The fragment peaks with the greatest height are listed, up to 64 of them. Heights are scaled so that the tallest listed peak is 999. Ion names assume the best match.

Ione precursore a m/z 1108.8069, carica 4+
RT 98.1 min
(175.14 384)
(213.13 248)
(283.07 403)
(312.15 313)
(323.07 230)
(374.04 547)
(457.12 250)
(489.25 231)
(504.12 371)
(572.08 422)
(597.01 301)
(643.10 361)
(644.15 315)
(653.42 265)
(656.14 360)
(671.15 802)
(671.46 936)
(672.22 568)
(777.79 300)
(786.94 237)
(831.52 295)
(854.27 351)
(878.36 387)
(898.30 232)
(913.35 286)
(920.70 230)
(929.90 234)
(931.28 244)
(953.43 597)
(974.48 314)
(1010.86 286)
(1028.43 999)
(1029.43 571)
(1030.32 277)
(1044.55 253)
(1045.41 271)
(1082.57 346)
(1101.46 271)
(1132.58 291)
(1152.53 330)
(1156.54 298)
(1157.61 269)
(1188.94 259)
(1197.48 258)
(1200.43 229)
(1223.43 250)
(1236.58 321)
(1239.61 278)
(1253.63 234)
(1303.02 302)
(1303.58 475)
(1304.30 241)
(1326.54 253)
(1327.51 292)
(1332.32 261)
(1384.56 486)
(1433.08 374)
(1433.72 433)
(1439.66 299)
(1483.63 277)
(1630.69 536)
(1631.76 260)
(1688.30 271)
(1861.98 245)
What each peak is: 175.14 is y1, 213.13 is b4²⁺, 312.15 is y2, 572.08 is b5, 671.46 is b6, 913.35 is y7-H2O, 929.90 is y15²⁺, 931.28 is y7, 953.43 is b9, 1010.86 is y16²⁺, 1028.43 is y8, 1029.43 is y8 M+1, 1132.58 is y18²⁺, 1156.54 is y9, 1157.61 is y9 M+1, 1253.63 is y20²⁺, 1303.58 is y21²⁺, 1326.54 is b12, 1384.56 is y11, 1433.72 is y23²⁺, 1439.66 is b13, 1483.63 is y12, 1630.69 is y13, 1631.76 is y13 M+1
Interpretation: HTDAFVPGQPFELQFLVLENEYQVFVNNKPIC[Carbamidomethyl]QFAHR (99%)
Molecular formula: C205H299N53O56S | Theoretical neutral mass: 4431.1899 Da | Mass error: +1.9 ppm | Bonds covered: 20 of 36 | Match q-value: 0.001 | Specificity: one end was not made by the enzyme | Order not shown by the fragments: H1-A4, P7-Q9, P10-E12, F15-L16, L18-E19, N20-E21, Q23-V24, I31-A35

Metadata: Protein digestion was performed with trypsin. Spectra were acquired by HCD fragmentation. Fragments were measured at unit resolution, so match them within 0.5 m/z.